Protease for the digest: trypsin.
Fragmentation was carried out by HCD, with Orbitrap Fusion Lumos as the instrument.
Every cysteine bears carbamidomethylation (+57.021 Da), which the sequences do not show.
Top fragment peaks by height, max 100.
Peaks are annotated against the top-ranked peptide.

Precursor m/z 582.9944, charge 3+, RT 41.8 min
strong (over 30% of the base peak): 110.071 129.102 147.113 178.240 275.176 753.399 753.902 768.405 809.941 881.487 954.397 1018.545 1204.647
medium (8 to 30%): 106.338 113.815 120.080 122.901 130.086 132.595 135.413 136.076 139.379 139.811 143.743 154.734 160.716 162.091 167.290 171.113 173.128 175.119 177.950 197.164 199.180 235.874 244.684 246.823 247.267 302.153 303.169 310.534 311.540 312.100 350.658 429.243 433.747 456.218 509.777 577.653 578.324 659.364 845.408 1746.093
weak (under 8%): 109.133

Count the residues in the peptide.
The peptide is 15 residues long.

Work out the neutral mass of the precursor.
1745.961 Da; that is (m/z − 1.00728) times 3.

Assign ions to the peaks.
  768.405 y(6)
  881.487 y(7)
  1018.545 y(8)
  509.777 y(8)^2+
  1204.647 y(10)
  659.364 y(11)^2+
  753.399 y(13)^2+
  809.941 y(14)^2+
  433.747 b(8)^2+
  302.153 int IGM
  110.071 immonium H
  120.080 immonium F
  136.076 immonium Y
  753.902 y(13)^2+ iso1

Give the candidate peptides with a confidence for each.
#1 KIGMISVHLYRPFSV, 99%

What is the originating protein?
Pyruvate:ferredoxin (Flavodoxin) oxidoreductase (nifJ, A0A2M8TLQ2), residues 298 to 312 (shared; other genes: 2).

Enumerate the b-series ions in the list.
b8.